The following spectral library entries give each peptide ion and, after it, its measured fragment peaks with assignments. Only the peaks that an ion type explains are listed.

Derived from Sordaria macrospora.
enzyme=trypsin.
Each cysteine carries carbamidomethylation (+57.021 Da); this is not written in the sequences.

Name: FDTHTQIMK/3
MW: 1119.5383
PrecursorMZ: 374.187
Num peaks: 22
84.045 13 immonium Q-NH3
84.081 104 immonium K-NH3
110.071 95 immonium H
120.081 999 immonium F
129.102 136 y1-H2O
130.086 95 y1-NH3
147.113 154 y1
230.114 25 internal TQ
235.106 33 a2
239.114 54 internal TH
278.153 74 y2
343.197 22 internal TQI
354.141 21 internal DTH
370.201 40 y6-H2O 2+
391.237 24 y3
455.189 20 internal DTHT
478.237 23 y8-H2O 2+
480.258 21 internal HTQI
487.241 37 y8 2+
620.344 103 y5
757.404 133 y6
840.440 32 y7-H2O
Reliability: 99%

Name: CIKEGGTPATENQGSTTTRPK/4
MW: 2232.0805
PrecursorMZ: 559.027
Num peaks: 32
169.097 280 internal PA
173.093 52 internal AT
185.091 86 internal TT-H2O
187.072 68 internal EG
203.104 52 internal TT
216.098 78 internal GGT
231.096 79 internal TE
243.107 67 internal NQ
244.164 147 y2
246.126 923 a2
270.145 63 internal TPA
274.121 172 b2
327.128 118 internal TEN-H2O
345.141 89 internal TEN
372.188 98 internal KEGG
399.189 81 internal PATE
400.268 69 y3
501.315 398 y4
530.259 106 y15 3+
602.363 688 y5
645.304 216 b6
696.341 67 b20 3+
703.416 462 y6
728.337 314 b7-H2O
744.368 141 y14 2+
746.344 452 b7
790.439 474 y7
830.434 77 y8-NH3
847.465 999 y8
1089.549 256 y10
1319.663 150 y12
1390.672 231 y13
Reliability: 99%

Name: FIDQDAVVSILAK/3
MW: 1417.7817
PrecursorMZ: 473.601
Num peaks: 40
120.081 297 immonium F
129.102 125 y1-H2O
130.086 61 y1-NH3
147.112 164 y1
171.149 63 internal VV-CO
187.107 56 internal VS
199.144 19 internal VV
199.181 21 internal IL-CO
201.123 129 y2-NH3
218.149 328 y2
227.174 21 internal IL
229.117 22 internal ID
233.164 324 a2
244.092 123 internal DQ
261.159 113 b2
282.180 167 internal VSI-H2O
286.139 21 internal DAV
300.191 96 internal VSI
314.207 167 y3-NH3
315.127 32 internal QDA
315.710 21 y6 2+
331.233 343 y3
357.174 28 internal IDQ
359.119 215 internal DQD
376.188 92 b3
385.241 68 internal SILA
399.261 64 internal VVSI
413.277 68 internal VSIL
430.157 146 internal DQDA
444.317 145 y4
504.244 84 b4
531.348 804 y5
601.260 19 b5-H2O
619.271 339 b5
630.419 999 y6
662.315 27 a6
672.296 56 b6-H2O
690.312 173 b6
729.485 243 y7
789.373 22 b7
Reliability: 99%

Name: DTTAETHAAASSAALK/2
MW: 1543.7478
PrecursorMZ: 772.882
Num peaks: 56
110.069 98 immonium H
129.102 434 y1-H2O
130.086 228 y1-NH3
147.113 476 y1
173.092 71 internal TA
189.087 104 a2
199.072 91 b2-H2O
217.082 99 b2
239.114 82 internal TH
242.187 68 y2-H2O
260.197 340 y2
300.119 456 b3-H2O
302.134 119 internal TAE
318.129 113 b3
331.233 204 y3
371.156 331 b4-H2O
389.165 131 b4
463.756 237 y10 2+
489.302 114 y5
500.197 79 b5-H2O
514.279 183 y11 2+
518.212 150 b5
563.247 84 b12-H2O 2+
576.335 210 y6
578.799 105 y12 2+
598.767 108 b13-H2O 2+
601.246 121 b6-H2O
614.322 235 y13 2+
619.258 93 b6
647.374 303 y7
664.844 278 y14 2+
715.367 203 y15 2+
718.409 752 y8
728.321 125 a7
738.309 193 b7-H2O
756.318 230 b7
763.874 370 prec-H2O 2+
789.447 999 y9
809.344 85 b8-H2O
827.353 388 b8
898.389 336 b9
926.505 872 y10
969.429 297 b10
1027.553 817 y11
1038.449 83 b11-H2O
1056.458 76 b11
1125.471 138 b12-H2O
1143.484 82 b12
1156.598 431 y12
1196.516 266 b13-H2O
1214.534 202 b13
1227.629 240 y13
1267.552 115 b14-H2O
1285.566 755 b14
1328.682 106 y14
1398.653 240 b15
Reliability: 99%